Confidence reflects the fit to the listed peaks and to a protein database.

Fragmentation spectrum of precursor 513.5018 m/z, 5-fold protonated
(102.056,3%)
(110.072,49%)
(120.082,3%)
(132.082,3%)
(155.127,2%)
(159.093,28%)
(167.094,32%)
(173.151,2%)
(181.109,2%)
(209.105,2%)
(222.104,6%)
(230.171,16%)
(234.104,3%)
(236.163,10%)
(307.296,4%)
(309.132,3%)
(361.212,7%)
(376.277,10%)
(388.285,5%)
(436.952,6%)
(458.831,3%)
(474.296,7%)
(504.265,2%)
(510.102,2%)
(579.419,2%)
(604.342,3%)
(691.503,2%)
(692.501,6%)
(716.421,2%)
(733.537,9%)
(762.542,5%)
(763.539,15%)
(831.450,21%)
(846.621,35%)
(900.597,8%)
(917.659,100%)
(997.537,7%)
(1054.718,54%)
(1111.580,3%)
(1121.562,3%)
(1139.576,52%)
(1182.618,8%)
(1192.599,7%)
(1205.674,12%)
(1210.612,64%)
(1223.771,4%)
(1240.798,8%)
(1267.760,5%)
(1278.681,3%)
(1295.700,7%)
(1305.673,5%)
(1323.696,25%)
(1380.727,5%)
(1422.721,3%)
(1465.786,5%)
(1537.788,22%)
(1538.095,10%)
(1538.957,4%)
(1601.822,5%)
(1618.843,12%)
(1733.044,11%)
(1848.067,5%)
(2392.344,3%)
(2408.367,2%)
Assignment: (tmt)-MIELDH(cam)NALWHALK(tmt)K(tmt)
Chance of being right: 90%
Mods: a TMT 6/10/11-plex tag on the N-terminus, carbamidomethylation on H6, a TMT 6/10/11-plex tag on K14 and a TMT 6/10/11-plex tag on K15 | Cleavages seen: 13 of 14 | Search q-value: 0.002 | Protein: Large ribosomal subunit protein bL25 (rplY, Q0KEP9) | Protein positions: 38-52 | Protein's organism: Cupriavidus necator | Neutral mass: 2562.473 Da | Order not shown by the fragments: E3-L4
Annotation:
376.277	y1
733.537	y2
846.621	y3
917.659	y4
1054.718	y5
1240.798	y6
1538.957	y9
1733.044	y10
1848.067	y11
361.212	b1
474.296	b2
716.421	b4
831.450	b5
1139.576	b7
1210.612	b8
1323.696	b9
1223.771	y6-NH3
504.265	b6-H2O++
1121.562	b7-H2O
1192.599	b8-H2O
1111.580	a7
1182.618	a8
1295.700	a9
510.102	parent-NH3^5
181.109	HA-CO internal
209.105	HA internal
309.132	H(cam)N internal
102.056	immonium E
110.072	immonium H
159.093	immonium W
230.171	intact tag

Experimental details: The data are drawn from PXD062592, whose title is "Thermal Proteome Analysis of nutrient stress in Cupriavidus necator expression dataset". The sample derives from Cupriavidus necator H16. Sample details: strain: H16; material: cells. The peptides come from proteins digested with trypsin. The data come from Q Exactive. Fragment m/z values are singly charged equivalents where a charge could be assigned, and as recorded otherwise.